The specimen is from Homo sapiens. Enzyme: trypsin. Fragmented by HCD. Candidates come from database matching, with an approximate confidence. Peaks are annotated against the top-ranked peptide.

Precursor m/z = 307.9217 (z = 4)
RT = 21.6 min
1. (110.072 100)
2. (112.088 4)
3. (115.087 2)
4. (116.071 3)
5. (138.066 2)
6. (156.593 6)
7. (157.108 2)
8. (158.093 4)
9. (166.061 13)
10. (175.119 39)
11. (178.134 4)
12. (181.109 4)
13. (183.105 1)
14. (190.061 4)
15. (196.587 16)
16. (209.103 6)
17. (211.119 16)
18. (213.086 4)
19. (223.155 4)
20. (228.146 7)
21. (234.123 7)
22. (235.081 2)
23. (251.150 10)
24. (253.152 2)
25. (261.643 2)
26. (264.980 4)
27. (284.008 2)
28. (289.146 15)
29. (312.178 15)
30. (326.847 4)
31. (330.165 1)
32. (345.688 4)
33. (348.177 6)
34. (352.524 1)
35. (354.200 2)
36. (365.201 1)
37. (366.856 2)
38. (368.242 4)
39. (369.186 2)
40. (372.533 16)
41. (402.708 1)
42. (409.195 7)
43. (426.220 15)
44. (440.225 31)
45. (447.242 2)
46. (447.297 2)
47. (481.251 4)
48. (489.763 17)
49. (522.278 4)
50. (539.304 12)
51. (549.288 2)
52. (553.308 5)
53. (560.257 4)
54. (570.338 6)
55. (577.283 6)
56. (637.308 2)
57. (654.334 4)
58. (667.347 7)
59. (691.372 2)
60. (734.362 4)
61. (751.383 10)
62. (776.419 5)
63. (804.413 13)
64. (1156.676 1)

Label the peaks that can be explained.
175.12: y1, 312.18: y2, 156.59: y2 2+, 426.22: y3, 539.30: y4, 654.33: y5, 751.38: y6, 489.76: y8 2+, 326.85: y8 3+, 372.53: y9 3+, 251.15: b2, 345.69: b6 2+, 157.11: y1-H2O, 158.09: y1-NH3, 409.20: y3-NH3, 522.28: y4-NH3, 261.64: y4-NH3 2+, 637.31: y5-NH3, 734.36: y6-NH3, 481.25: y8-NH3 2+, 549.29: y9-H2O 2+, 223.16: a2, 181.11: internal HA-CO, 209.10: internal HA, 213.09: internal PD, 228.15: internal AR, 365.20: internal HAR, 369.19: internal RPD, 440.23: internal ARPD, 110.07: Imm-H, 112.09: Imm-R-NH3

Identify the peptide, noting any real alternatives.
IHARPDLNHR, 0.99

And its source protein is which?
Probable inactive tRNA-specific adenosine deaminase-like protein 3 (ADAT3, Q96EY9), residues 323 to 332.